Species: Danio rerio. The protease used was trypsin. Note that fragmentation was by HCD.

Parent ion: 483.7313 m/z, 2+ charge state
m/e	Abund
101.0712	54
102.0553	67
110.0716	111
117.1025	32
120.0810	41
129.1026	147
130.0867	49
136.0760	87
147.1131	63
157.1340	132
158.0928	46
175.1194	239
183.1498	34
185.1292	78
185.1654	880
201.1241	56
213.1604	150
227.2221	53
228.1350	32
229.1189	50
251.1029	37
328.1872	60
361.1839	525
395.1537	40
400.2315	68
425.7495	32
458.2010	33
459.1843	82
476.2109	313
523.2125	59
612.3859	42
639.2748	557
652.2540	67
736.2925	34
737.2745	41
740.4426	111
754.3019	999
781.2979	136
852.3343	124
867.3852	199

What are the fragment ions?
175.1194,y1 +R
361.1839,y3 +GE
476.2109,y4 +N[Deamidated]
639.2748,y5 +Y
754.3019,y6 +D
867.3852,y7 +I
213.1604,b2 +VI
328.1872,b3 +D
158.0928,y1-NH3
458.2010,y4-H2O
459.1843,y4-NH3
736.2925,y6-H2O
737.2745,y6-NH3
185.1654,a2
201.1241,internal ID-CO
229.1189,internal ID
102.0553,imm E
136.0760,imm Y

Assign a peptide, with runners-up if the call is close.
{"VIDYN[Deamidated]GER": "99%"}